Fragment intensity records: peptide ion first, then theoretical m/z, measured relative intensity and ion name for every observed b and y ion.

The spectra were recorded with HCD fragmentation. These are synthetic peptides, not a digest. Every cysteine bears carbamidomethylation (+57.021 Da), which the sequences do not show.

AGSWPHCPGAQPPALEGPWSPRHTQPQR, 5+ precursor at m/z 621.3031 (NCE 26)
652.006,1000 (y17(3+))
619.655,238 (y16(3+))
723.871,197 (y12(2+))
788.392,126 (y13(2+))
695.360,110 (y11(2+))
575.248,97 (b11(2+))
928.979,89 (y16(2+))
482.916,71 (y12(3+))
463.909,70 (y11(3+))
1149.489,66 (b11)
844.934,65 (y14(2+))
1021.431,58 (b10)
553.794,55 (y9(2+))
880.453,50 (y15(2+))
646.834,48 (y10(2+))
511.219,46 (b10(2+))
510.278,40 (y8(2+))
977.506,36 (y17(2+))
623.775,32 (b12(2+))
707.820,32 (b14(2+))
129.066,32 (b2)
216.098,31 (b3)
400.230,30 (y3)
796.320,23 (b7)
525.931,22 (y13(3+))
175.119,19 (y1)
475.701,19 (b9(2+))
402.177,17 (b4)
587.304,15 (y15(3+))
563.625,13 (y14(3+))
950.394,12 (b9)
629.337,8 (y5)
499.230,5 (b5)
303.178,5 (y2)
315.172,5 (y5(2+))
200.619,4 (y3(2+))
256.137,4 (y6(3+))

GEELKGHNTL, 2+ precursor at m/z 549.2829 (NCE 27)
483.736,1000 (b9(2+))
433.212,634 (b8(2+))
541.273,560 (y5)
187.071,432 (b2)
316.114,405 (b3)
456.251,255 (y8(2+))
669.368,240 (y6)
751.373,202 (b7)
233.150,183 (y2)
782.452,151 (y7)
911.495,129 (y8)
429.198,122 (b4)
865.416,105 (b8)
391.730,79 (y7(2+))
347.193,71 (y3)
520.772,62 (y9(2+))
376.190,56 (b7(2+))
557.293,26 (b5)
614.314,23 (b6)
132.102,17 (y1)
966.464,11 (b9)
335.188,4 (y6(2+))

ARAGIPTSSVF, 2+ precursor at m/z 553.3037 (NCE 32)
841.453,1000 (b9)
469.288,963 (b5)
166.086,614 (y1)
940.521,325 (b10)
667.389,270 (b7)
283.674,264 (b6(2+))
265.155,260 (y2)
334.198,248 (b7(2+))
754.421,207 (b8)
637.319,144 (y6)
421.230,75 (b9(2+))
356.204,48 (b4)
377.714,32 (b8(2+))
470.764,21 (b10(2+))
878.462,14 (y9)
566.341,14 (b6)

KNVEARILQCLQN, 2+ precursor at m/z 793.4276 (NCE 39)
698.394,1000 (b6)
924.562,882 (b8)
133.061,803 (y1)
1052.621,682 (b9)
243.145,499 (b2)
1212.652,405 (b10)
526.814,382 (b9(2+))
261.119,372 (y2)
342.214,341 (b3)
1115.599,323 (y9)
811.478,313 (b7)
606.830,293 (b10(2+))
349.701,279 (b6(2+))
1244.642,270 (y10)
1343.710,178 (y11)
406.243,158 (b7(2+))
462.785,130 (b8(2+))
663.372,126 (b11(2+))

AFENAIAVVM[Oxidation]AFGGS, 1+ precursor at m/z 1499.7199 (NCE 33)
533.235,1000 (b5)
462.198,341 (b4)
816.425,319 (b8)
717.357,295 (b7)
646.320,275 (b6)
219.113,199 (b2)

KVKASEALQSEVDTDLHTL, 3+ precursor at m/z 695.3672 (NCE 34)
370.208,1000 (y3)
714.414,866 (b7)
827.499,802 (b8)
814.394,606 (y7)
913.463,442 (y8)
699.367,406 (y6)
132.102,321 (y1)
242.150,308 (y4(2+))
1129.537,302 (y10)
483.293,247 (y4)
598.320,237 (y5)
414.253,195 (b8(2+))
478.282,195 (b9(2+))
357.711,194 (b7(2+))
228.171,182 (b2)
643.377,182 (b6)
233.150,173 (y2)
955.557,172 (b9)
586.320,160 (b11(2+))
1042.505,150 (y9)
427.303,135 (b4)
356.266,112 (b3)
521.798,105 (b10(2+))
514.335,80 (b5)
457.235,59 (y8(2+))
1171.632,48 (b11)

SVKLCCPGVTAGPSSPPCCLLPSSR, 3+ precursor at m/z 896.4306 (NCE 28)
593.789,1000 (y10(2+))
1186.571,432 (y10)
446.236,386 (y4)
1089.518,157 (y9)
729.347,140 (y13(2+))
757.858,112 (y14(2+))
1001.491,105 (b9)
1501.714,102 (b15)
1230.597,88 (b12)
748.348,86 (b6)
559.320,74 (y5)
1173.575,64 (b11)
637.305,59 (y11(2+))
1457.688,56 (y13)
588.317,51 (b5)
832.435,49 (y7)
1514.709,45 (y14)
175.119,41 (y1)
1273.603,40 (y11)
970.472,38 (y19(2+))
793.377,35 (y15(2+))
1102.538,34 (b10)
902.422,33 (b8)
615.802,32 (b12(2+))
428.287,30 (b4)
545.263,27 (y9(2+))
551.773,27 (b10(2+))
451.715,25 (b8(2+))
187.108,17 (b2)

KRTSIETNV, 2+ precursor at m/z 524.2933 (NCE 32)
715.410,1000 (b6)
816.457,500 (b7)
930.500,466 (b8)
465.754,425 (b8(2+))
586.367,392 (b5)
232.129,377 (y2)
408.732,267 (b7(2+))
358.208,228 (b6(2+))
118.086,167 (y1)
333.177,123 (y3)
473.283,76 (b4)
293.687,48 (b5(2+))
285.203,42 (b2)
919.484,35 (y8)

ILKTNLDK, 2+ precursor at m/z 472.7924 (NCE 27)
718.409,1000 (y6)
590.314,372 (y5)
416.250,353 (y7(2+))
831.493,322 (y7)
359.708,293 (y6(2+))
227.175,227 (b2)
147.113,106 (y1)
798.472,83 (b7)
262.140,56 (y2)
489.267,44 (y4)
570.361,23 (b5)
683.445,22 (b6)
456.318,17 (b4)
375.224,16 (y3)
355.270,13 (b3)
399.740,8 (b7(2+))

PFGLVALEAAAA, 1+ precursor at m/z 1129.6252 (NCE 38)
302.150,1000 (b3)
415.234,542 (b4)
245.128,292 (b2)
514.302,174 (b5)
585.340,163 (b6)
698.424,19 (b7)
827.466,10 (b8)
161.092,9 (y2)
232.129,4 (y3)
898.503,4 (b9)

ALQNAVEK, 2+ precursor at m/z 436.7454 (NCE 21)
688.362,1000 (y6)
185.128,429 (b2)
560.304,296 (y5)
344.685,255 (y6(2+))
401.227,199 (y7(2+))
313.187,67 (b3)
276.155,66 (y2)
147.113,54 (y1)
446.261,50 (y4)
375.224,38 (y3)
801.446,26 (y7)
498.267,24 (b5)
597.336,18 (b6)
726.378,15 (b7)
427.230,13 (b4)

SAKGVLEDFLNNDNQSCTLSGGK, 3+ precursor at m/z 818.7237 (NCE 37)
348.188,1000 (y4)
261.156,523 (y3)
809.382,511 (y8)
800.415,424 (b8)
443.261,358 (b5)
461.272,341 (y5)
562.320,322 (y6)
722.350,290 (y7)
556.345,225 (b6)
947.483,220 (b9)
344.193,208 (b4)
204.134,204 (y2)
147.113,158 (y1)
685.388,122 (b7)
1051.484,122 (y10)
937.441,83 (y9)
1166.511,76 (y11)
131.081,71 (y3(2+))
287.171,69 (b3)
400.711,56 (b8(2+))
159.076,55 (b2)
1060.567,52 (b10)
1394.596,52 (y13)
1280.554,48 (y12)
1174.610,40 (b11)
343.198,21 (b7(2+))